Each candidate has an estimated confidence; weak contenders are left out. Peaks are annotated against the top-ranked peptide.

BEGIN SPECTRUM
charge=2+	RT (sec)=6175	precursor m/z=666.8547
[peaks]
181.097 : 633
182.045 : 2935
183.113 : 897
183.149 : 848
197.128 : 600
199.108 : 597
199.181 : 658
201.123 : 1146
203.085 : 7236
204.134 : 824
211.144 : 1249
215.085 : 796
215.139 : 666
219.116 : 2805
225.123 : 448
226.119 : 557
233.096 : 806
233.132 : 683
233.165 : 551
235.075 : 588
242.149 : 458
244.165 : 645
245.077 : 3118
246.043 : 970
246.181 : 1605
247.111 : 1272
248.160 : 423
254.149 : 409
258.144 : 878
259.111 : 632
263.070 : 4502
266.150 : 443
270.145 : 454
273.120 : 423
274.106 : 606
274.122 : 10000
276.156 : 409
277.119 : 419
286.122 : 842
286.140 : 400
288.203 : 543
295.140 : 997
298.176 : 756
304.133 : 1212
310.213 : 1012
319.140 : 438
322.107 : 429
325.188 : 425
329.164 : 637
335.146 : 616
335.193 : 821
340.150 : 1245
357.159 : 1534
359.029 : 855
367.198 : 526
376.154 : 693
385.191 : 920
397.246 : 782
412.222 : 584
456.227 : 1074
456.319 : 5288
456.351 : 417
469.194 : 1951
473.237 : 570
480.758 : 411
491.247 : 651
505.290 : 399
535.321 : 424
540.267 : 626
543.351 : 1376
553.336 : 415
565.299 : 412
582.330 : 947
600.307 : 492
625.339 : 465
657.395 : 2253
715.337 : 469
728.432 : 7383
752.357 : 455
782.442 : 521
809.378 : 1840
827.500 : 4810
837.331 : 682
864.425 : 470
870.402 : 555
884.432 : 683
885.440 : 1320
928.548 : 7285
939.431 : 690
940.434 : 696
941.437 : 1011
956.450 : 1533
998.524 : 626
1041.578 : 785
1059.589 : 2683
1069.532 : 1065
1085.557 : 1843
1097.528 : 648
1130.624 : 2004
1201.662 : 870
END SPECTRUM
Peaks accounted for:
b3	274.122
y7	728.432
y9	928.548
b2	203.085
y4	456.319
y8	827.500
y10	1059.589
y6	657.395
y11	1130.624
y2	246.181
y5	543.351
internal PL	211.144
internal AMT	304.133
internal TV	201.123
internal PLV	310.213
internal TV-H2O	183.113
y12	1201.662
internal PL-CO	183.149
internal AMT-H2O	286.122
internal MT	233.096
internal MT-H2O	215.085
y10-H2O	1041.578
internal SPLV	397.246
internal SPL	298.176
internal NSPL	412.222
internal ANS	273.120
Proposed peptide: MAAMTVANSPLVK
P(correct): 0.99
Modifications: none; Molecular formula: C57H101N15O17S2; Calculated monoisotopic mass: 1331.6941 Da; Backbone bonds with an ion: 10 of 12; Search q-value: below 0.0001; From protein: Arginine biosynthesis bifunctional protein ArgJ (argJ, P59611); Species: Chlorobaculum tepidum
Apparently also in the isolation window: DM(+15.99)IFGNFSQEK/2 at m/z 666.30, with b2 263.070, y2 276.156, b3 376.154, y4 491.247, y6 752.357, y7 809.378, y8 956.450, y9 1069.532

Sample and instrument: The sample was sourced from Chlorobaculum tepidum TLS. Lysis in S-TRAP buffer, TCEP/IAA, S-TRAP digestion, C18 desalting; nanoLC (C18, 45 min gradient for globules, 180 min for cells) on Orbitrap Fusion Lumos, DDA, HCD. Recorded for this sample: material: whole cell lysate; time: 20 hours post incubation. Digestion of the proteins employed trypsin. Dissociation method: HCD.